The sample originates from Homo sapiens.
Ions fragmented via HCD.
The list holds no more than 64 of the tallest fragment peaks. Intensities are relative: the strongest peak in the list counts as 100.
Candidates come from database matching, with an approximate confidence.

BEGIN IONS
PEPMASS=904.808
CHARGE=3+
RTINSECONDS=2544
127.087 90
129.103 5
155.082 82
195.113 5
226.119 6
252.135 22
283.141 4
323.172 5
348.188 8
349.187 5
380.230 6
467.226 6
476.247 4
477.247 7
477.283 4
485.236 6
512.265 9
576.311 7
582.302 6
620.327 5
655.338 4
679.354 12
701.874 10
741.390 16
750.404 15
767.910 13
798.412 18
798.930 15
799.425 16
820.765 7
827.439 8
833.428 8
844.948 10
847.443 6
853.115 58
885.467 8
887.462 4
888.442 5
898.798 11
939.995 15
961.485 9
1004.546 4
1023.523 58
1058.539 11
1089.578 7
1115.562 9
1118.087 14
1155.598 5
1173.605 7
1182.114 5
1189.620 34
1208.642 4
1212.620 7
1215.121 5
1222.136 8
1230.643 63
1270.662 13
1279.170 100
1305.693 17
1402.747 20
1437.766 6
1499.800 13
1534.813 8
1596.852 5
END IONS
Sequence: GPPPQGGNKPQGPPPPGKPQGPPAQGGSK at M+1
Estimated confidence: highly likely, 90%
Molecular formula: C119H187N37O36
Explained intensity: 87%
Protein's organism: Homo sapiens
Peak identities: a2 = 127.087 | y1-H2O = 129.103 | b2 = 155.082 | internal-PP = 195.113 | internal-PQ = 226.119 | b3 = 252.135 | internal-PQG = 283.141 | internal-PPQ = 323.172 | y4 = 348.188 | b4 = 349.187 | internal-PPGK = 380.230 | y5 = 476.247 | b5 = 477.247 | internal-PPPGK = 477.283 | y11(2+) = 512.265 | y12(2+) = 576.311 | internal-PQGGNK = 582.302 | b14(2+) = 655.338 | y15(2+) = 701.874 | y8 = 741.390 | y16(2+) = 750.404 | y9 = 798.412 | y17(2+) = 798.930 | y17(2+) iso1 = 799.425 | y26(3+) = 820.765 | y18(2+) = 827.439 | b9 = 833.428 | b18(2+) = 844.948 | y27(3+) = 853.115 | y28(3+) = 885.467 | precursor-NH3(3+) = 898.798 | y20(2+) = 939.995 | y11 = 1023.523 | b11 = 1058.539 | y23(2+) = 1089.578 | b12 = 1115.562 | y24(2+) = 1118.087 | b25-H2O(2+) = 1173.605 | y25(2+) = 1182.114 | y13 = 1208.642 | b13 = 1212.620 | y26-NH3(2+) = 1222.136 | y26(2+) = 1230.643 | y27-NH3(2+) = 1270.662 | y27(2+) = 1279.170 | y14 = 1305.693 | y15 = 1402.747 | y16 = 1499.800 | y17 = 1596.852